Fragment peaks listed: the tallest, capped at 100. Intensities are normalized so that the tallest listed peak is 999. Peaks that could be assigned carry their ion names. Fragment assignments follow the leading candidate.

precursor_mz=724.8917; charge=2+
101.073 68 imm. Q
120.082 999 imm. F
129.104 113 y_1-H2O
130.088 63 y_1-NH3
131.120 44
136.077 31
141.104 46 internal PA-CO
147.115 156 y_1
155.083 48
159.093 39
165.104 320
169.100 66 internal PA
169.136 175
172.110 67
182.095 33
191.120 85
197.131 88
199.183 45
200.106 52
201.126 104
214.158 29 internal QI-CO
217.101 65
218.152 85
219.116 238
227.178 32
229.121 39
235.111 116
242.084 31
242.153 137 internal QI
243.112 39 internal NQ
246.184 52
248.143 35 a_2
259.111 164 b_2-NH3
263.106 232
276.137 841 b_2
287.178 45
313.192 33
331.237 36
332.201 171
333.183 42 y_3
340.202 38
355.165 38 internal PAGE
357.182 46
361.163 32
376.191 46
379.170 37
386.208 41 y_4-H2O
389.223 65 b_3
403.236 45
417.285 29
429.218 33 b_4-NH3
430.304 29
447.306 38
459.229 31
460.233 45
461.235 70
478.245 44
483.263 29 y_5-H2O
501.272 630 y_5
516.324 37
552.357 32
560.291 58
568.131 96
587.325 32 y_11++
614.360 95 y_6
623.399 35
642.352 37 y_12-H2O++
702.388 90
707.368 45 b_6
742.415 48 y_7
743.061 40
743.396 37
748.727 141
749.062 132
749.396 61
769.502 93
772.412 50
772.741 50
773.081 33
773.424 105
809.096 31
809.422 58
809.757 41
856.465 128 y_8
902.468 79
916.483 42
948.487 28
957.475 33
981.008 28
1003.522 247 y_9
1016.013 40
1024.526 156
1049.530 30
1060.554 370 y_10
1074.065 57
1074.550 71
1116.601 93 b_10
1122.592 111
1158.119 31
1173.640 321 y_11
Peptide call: FQIGFNQLPAGEK - 99%
Modifications: none
Elemental formula: C67H101N17O19
Theoretical neutral mass: 1447.7460 Da
Precursor mass error: +15.8 ppm
Matched intensity: 51%
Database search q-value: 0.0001
Protein's organism: Leuconostoc gelidum
Residues whose order the peaks leave open: F1-Q2, P9-A10, G11-E12
Probable co-eluting peptide: FAILTEAGEIQQK (2+), giving b_2 at 219.116; b_3 at 332.201; y_3 at 403.236; y_4 at 516.324; y_6 at 702.388; y_7 at 773.424; y_8 at 902.468

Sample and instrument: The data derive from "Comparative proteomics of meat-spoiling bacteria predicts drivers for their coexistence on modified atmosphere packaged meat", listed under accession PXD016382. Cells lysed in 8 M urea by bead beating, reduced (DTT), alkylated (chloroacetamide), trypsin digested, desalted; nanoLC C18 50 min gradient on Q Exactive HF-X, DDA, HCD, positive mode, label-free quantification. Experimental condition: material: bacterial cells; medium: meat simulation medium; time: exponential growth phase. Enzyme used for proteolysis: trypsin. The instrument in this experiment was Q Exactive HF-X; ions were fragmented by HCD.